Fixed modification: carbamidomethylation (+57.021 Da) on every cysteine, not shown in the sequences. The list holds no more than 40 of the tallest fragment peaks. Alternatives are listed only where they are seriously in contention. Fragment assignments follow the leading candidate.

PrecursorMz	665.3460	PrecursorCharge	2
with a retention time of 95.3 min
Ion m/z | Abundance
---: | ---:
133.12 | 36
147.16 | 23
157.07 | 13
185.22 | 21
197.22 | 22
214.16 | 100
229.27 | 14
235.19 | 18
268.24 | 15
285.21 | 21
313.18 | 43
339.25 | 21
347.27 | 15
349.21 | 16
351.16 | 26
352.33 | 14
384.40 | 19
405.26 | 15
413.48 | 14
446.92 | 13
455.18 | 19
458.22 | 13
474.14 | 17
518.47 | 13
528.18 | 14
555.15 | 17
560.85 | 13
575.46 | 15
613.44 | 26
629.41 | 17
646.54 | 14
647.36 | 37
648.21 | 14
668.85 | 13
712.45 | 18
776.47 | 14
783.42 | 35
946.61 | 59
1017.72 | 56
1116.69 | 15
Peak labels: 147.16: y1 | 197.22: b2-NH3 | 214.16: b2 | 285.21: a3 | 313.18: b3 | 351.16: y3 | 384.40: b4 | 474.14: y8++ | 613.44: y5 | 712.45: y6 | 783.42: y7 | 946.61: y8 | 1017.72: y9 | 1116.69: y10
Suggested sequence: VNVAYAVFDGFK
Assignment confidence: almost certain, 99%
Modifications: none; Formula: C64H92N14O17; Mass error: +0.7 ppm; Matched intensity: 52%; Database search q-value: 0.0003; Protein: Small ribosomal subunit protein uS5 (rpsE, Q9RSL1); Position in protein: 140-151; Order taken from the database: V1-N2, F8-D9, G10-F11

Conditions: Cleavage enzyme: trypsin. Method used for fragmentation: HCD. MS2 resolution: low (0.5 m/z tolerance).